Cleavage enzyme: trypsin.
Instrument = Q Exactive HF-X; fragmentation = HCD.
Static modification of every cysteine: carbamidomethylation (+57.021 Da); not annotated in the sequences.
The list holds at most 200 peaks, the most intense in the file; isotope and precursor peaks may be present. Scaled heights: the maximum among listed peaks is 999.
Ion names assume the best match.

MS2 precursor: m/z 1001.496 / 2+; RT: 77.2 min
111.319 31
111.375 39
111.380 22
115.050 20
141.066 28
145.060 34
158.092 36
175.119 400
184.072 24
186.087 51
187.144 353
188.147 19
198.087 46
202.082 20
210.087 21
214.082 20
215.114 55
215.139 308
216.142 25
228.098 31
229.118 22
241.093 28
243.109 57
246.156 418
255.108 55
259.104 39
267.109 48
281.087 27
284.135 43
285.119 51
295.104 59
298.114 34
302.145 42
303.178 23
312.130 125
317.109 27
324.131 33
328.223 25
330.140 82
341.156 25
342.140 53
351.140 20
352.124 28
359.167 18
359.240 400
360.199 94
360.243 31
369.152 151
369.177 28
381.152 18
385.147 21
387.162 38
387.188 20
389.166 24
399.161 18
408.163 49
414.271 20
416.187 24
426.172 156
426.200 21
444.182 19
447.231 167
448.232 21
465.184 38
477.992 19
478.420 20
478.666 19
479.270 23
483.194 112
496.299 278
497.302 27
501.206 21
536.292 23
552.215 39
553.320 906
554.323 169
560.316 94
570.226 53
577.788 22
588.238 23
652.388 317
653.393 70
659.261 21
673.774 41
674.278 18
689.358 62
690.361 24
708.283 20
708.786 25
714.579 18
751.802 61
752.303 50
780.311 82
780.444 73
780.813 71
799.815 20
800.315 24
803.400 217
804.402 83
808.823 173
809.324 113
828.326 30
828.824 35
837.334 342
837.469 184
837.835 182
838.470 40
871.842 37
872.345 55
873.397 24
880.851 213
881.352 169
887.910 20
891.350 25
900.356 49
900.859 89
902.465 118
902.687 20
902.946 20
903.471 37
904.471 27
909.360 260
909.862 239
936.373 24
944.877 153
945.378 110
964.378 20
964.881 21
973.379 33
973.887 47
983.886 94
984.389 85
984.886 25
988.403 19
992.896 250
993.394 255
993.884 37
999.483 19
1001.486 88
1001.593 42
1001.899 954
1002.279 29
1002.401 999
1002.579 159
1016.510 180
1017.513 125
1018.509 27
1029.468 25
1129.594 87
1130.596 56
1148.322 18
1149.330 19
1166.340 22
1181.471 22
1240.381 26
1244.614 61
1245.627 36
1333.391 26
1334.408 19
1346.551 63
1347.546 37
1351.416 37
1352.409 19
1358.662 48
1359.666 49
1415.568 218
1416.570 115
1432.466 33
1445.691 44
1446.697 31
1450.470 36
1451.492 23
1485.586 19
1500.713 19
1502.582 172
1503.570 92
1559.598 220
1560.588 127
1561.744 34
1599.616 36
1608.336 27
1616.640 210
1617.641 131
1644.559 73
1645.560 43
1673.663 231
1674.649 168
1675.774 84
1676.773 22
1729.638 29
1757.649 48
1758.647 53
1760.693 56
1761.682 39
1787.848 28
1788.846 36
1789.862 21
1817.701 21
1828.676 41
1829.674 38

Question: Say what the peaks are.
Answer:
y(2): 246.156
y(1): 175.119
a(2): 187.144
b(2): 215.139
y(8): 803.400
y(10): 1016.510
y(5): 447.231
y(10) isotope: 1017.513
y(9): 902.465
y(4): 360.199
y(6): 560.316
y(11): 1129.594
y(8) isotope: 804.402
y(7): 689.358
y(12): 1244.614
y(11) isotope: 1130.596
internal GGA: 186.087
y(13) isotope: 1359.666
y(13): 1358.662
y(14): 1445.691
internal GSN: 259.104
y(9) isotope: 903.471
y(1)-NH3: 158.092
y(18) isotope: 1788.846
y(12) isotope: 1245.627
y(14) isotope: 1446.697
internal GSN-H2O: 241.093
y(18): 1787.848
y(9) 2nd isotope: 904.471
y(10) 2nd isotope: 1018.509
internal SND: 317.109
b(3): 328.223
b(2) isotope: 216.142
b(9): 873.397
y(7) isotope: 690.361
internal GGS-H2O: 184.072
y(3): 303.178
y(18) 2nd isotope: 1789.862
y(5) isotope: 448.232
internal GGS: 202.082
internal ELSG: 387.188
a(2) isotope: 188.147
y(10)-NH3: 999.483

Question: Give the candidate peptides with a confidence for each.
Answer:
* TIIDGGSNDLNVNELSGGAR: 99%